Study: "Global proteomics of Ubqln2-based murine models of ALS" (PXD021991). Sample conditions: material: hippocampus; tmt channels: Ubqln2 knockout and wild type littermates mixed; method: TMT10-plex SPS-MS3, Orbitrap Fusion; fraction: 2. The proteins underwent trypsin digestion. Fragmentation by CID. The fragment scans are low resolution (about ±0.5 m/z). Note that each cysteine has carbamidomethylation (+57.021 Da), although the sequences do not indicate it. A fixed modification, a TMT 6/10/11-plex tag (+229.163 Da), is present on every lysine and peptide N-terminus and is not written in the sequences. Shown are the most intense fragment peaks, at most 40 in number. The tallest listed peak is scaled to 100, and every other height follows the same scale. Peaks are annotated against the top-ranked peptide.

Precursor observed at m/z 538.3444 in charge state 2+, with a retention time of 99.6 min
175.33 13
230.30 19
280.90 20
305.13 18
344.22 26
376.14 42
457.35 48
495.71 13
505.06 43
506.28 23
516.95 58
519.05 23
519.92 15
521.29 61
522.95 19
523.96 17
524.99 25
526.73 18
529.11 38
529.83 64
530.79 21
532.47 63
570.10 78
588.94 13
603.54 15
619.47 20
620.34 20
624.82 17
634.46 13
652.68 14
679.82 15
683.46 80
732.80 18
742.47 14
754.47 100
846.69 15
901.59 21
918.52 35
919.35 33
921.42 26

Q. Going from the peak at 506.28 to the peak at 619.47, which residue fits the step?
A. Peak-to-peak difference 113.19; matches leucine or isoleucine (L/I), residue mass 113.08.

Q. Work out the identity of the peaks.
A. 305.13 y2-NH3 | 344.22 b1 | 457.35 b2 | 506.28 y4 | 529.83 parent-H2O++ | 619.47 y5 | 683.46 b4 | 754.47 b5 | 901.59 b6

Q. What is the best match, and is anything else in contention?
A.
- NLLLAFR (prob. 99%)

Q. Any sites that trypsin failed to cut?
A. No.